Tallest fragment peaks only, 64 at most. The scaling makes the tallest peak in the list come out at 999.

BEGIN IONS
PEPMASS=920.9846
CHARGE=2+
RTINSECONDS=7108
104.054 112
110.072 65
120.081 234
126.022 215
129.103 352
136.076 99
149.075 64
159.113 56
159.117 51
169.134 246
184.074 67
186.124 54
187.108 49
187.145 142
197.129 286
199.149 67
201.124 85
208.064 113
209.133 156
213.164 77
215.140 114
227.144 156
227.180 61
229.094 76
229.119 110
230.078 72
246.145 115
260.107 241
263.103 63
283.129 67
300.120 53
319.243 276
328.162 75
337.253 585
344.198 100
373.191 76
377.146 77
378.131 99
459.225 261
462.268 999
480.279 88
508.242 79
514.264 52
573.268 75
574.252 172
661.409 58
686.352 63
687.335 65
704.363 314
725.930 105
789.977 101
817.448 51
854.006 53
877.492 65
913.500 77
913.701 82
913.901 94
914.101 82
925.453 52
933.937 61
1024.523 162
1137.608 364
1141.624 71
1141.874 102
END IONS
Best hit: YPHISVNNVLPVFDNL
P(correct): 90%
Also possible: -
Theoretical neutral mass: 1839.9519 Da | Share of listed intensity explained: 27% | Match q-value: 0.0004 | Measured neutral mass: 1839.955 Da | Order not shown by the fragments: Y1-N8, P11-V12, F13-D14, N15-L16
Ion assignments: immonium H = 110.072; immonium F = 120.081; immonium Y = 136.076; y2-NH3 = 229.119; y2 = 246.145; internal-VNN = 328.162; internal-PVF = 344.198; internal-FDN = 377.146; internal-PVFD = 459.225; y4 = 508.242; internal-PVFDN = 573.268; y6-H2O = 686.352; y6-NH3 = 687.335; y6 = 704.363; y7 = 817.448; b8 = 925.453; b9 = 1024.523; b10 = 1137.608

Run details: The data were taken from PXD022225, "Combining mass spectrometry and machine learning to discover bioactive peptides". The sample derives from Mus musculus. The spectra come from peptides that were not subjected to protease digestion. The experiment used HCD for fragmentation.